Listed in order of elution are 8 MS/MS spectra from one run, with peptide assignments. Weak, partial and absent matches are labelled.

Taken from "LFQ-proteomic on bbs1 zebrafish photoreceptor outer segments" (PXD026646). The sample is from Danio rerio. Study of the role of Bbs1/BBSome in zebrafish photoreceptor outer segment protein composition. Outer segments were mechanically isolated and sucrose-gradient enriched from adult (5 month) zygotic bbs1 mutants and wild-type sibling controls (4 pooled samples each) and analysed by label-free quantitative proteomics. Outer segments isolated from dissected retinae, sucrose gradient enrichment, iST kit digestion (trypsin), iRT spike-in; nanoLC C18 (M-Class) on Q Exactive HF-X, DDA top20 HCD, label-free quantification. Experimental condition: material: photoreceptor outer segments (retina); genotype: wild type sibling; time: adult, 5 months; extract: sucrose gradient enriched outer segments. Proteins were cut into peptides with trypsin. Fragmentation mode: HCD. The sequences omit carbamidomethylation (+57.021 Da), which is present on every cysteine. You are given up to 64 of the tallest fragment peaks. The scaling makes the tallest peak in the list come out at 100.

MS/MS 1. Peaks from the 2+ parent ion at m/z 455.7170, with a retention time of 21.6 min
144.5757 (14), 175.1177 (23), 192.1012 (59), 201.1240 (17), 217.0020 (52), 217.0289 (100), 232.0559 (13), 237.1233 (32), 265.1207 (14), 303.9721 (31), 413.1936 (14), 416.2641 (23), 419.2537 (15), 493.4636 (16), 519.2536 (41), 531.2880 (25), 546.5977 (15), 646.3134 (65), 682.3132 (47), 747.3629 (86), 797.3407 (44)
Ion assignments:
y1+ 175.1177
y3+ 416.2641
y4+ 531.2880
y5+ 646.3134
y6+ 747.3629
b2+ 265.1207
a2+ 237.1233
Best match: YTDDQLR
Confidence: highly likely, 95%
Other possibilities: none
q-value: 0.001
Order taken from the database: Q5-L6

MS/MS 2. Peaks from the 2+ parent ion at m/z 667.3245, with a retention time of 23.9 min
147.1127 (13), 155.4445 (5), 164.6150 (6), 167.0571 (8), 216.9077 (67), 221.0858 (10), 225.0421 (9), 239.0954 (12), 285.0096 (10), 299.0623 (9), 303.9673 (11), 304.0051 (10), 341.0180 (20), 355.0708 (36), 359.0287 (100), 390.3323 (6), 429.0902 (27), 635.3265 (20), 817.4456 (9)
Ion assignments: -
Best match: none found

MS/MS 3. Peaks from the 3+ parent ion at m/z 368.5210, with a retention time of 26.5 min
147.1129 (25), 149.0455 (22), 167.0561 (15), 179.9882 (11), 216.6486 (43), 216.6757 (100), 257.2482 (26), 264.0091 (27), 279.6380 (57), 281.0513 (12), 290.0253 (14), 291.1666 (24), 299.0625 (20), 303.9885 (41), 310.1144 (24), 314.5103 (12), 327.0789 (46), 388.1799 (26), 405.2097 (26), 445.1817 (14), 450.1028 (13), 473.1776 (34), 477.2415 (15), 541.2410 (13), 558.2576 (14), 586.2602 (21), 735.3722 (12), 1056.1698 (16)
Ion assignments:
y1+ 147.1129
y3+ 291.1666
y4+ 405.2097
b3+ 310.1144
b4+ 473.1776
b5+ 586.2602
y4-NH3+ 388.1799
a4+ 445.1817
Best match: GDHYILNGSK
Confidence: almost certain, 98%
Other possibilities: none
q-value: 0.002
Order taken from the database: G1-H3, G8-S9

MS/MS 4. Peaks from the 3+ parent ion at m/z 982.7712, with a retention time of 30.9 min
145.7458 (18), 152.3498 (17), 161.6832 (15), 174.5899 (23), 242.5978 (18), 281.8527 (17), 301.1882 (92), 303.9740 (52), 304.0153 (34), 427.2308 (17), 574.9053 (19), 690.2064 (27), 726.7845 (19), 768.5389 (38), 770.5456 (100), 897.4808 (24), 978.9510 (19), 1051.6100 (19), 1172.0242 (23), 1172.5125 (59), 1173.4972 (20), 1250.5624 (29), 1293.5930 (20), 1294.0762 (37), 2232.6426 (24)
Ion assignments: -
Best match: no peptide assigned

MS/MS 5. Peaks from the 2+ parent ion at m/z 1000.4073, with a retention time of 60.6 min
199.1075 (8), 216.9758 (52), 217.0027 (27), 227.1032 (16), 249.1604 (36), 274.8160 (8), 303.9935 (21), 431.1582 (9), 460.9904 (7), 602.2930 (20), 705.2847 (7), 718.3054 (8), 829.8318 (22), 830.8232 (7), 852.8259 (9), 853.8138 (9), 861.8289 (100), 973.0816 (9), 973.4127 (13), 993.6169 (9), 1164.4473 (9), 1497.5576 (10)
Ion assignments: -
Best match: no reliable match

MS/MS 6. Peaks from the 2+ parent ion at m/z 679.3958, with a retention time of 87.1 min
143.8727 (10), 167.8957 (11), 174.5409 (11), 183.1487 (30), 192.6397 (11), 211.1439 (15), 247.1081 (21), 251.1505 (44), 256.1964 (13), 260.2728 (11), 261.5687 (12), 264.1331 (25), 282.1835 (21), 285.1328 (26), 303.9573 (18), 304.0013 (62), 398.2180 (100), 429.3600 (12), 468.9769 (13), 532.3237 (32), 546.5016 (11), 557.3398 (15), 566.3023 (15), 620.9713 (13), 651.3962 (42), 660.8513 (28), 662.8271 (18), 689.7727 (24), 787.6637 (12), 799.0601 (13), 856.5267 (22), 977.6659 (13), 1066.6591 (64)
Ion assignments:
y5+ 557.3398
y8+ 856.5267
y10+ 1066.6591
a2+ 264.1331
Best match: QYPISLVLAPTR
Confidence: about even, 60%
Other possibilities: none

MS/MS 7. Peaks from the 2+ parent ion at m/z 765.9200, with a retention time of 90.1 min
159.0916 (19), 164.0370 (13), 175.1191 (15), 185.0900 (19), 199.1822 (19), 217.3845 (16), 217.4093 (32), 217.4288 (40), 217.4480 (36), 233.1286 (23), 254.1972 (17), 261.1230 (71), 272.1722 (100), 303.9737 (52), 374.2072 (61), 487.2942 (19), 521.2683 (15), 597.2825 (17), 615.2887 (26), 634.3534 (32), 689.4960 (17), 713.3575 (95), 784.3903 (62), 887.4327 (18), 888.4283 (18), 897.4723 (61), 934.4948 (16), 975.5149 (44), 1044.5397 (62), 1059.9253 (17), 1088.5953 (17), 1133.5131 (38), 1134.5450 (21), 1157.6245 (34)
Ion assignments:
y1+ 175.1191
y6+ 713.3575
y7+ 784.3903
y8+ 897.4723
y9+ 1044.5397
y10+ 1157.6245
b2+ 261.1230
b3+ 374.2072
b4+ 487.2942
b5+ 634.3534
a2+ 233.1286
internal PS 185.0900
Best match: PYIIFIAPPSQER
Confidence: highly likely, 90%
Other possibilities: none
Order taken from the database: P1-Y2, P8-E12

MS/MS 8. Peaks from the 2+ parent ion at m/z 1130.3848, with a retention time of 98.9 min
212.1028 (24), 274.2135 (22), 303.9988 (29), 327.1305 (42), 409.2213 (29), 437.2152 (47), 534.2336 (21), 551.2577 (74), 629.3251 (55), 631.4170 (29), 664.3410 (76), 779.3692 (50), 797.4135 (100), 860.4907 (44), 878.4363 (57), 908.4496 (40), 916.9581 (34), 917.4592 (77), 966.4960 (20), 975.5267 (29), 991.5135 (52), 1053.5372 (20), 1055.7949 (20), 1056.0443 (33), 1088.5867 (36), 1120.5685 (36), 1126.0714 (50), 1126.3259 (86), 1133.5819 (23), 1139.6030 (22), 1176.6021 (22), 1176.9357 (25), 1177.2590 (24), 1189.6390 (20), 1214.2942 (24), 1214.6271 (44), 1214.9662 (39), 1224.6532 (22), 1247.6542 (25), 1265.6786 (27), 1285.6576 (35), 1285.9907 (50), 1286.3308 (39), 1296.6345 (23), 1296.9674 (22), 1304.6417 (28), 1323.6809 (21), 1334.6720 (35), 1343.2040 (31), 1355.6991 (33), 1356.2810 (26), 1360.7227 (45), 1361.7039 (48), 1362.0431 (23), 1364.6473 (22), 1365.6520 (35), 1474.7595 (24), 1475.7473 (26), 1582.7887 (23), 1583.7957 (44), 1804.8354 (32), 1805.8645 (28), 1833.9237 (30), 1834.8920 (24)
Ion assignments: -
Best match: none found